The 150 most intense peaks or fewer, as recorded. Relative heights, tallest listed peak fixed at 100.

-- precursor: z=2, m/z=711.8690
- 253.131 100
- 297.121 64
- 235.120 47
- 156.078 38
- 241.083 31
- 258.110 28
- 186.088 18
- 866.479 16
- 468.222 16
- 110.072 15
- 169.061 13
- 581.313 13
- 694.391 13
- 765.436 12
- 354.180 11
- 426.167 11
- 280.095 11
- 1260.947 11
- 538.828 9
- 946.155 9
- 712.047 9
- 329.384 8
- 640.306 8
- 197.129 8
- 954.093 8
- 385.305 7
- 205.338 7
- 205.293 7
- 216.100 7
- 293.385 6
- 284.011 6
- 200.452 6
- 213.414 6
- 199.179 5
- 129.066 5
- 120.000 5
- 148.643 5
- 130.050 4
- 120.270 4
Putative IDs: {"EGQELTALLNTPH": "99%"}
Mods: none
Mass error: +5.9 ppm
Bonds covered: 8 of 12
Observed mass: 1421.723 Da
Order not fixed by the main ion series: E1-L5
Assigned peaks: {"110.072": "Imm-H", "156.078": "y1", "169.061": "b2-H2O", "186.088": "internal GQ", "216.100": "internal NT", "235.120": "y2-H2O", "253.131": "y2", "258.110": "internal QE", "297.121": "b3-H2O", "354.180": "y3", "426.167": "b4-H2O", "468.222": "y4", "581.313": "y5", "640.306": "b6-H2O", "694.391": "y6", "765.436": "y7", "866.479": "y8"}

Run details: The biological material was derived from Homo sapiens. Fragmented by HCD.